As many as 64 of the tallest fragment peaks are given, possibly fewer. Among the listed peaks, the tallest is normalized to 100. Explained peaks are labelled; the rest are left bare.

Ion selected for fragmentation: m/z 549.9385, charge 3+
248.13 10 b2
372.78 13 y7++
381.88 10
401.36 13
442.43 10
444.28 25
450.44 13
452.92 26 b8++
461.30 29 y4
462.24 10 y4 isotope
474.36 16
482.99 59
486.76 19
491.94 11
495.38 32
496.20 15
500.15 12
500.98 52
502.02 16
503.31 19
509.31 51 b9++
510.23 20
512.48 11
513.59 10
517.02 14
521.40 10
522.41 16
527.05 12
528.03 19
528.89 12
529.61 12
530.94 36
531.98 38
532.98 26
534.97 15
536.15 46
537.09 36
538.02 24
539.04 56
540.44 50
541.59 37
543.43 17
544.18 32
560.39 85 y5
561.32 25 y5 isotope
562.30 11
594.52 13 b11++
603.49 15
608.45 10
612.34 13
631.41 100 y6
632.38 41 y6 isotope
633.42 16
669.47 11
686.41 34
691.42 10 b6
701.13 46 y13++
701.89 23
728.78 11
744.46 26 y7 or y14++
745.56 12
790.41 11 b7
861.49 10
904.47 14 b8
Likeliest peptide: C[+57.0215]SGEKEVNLAVENAK, 0.99
PTMs: carbamidomethylation on C1
Elemental formula: C67H114N20O26S
Monoisotopic mass: 1646.7934 Da
Intensity explained: 33%
From protein: 4-trimethylaminobutyraldehyde dehydrogenase (Aldh9a1, Q9JLJ3)
Residues: 45-59
Protein's organism: Rattus norvegicus
Neutral mass: 1646.794 Da
Residues the ladder does not order: C1-S2, G3-E6, E12-K15

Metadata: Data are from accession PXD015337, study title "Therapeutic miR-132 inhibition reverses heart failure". The sample was prepared from Rattus norvegicus. Experimental condition: material: neonatal rat cardiomyocytes, membrane protein fraction. The proteins were cleaved with trypsin. Acquisition instrument: Orbitrap Fusion Lumos. Fragment masses are of low resolution, good to about 0.5 m/z.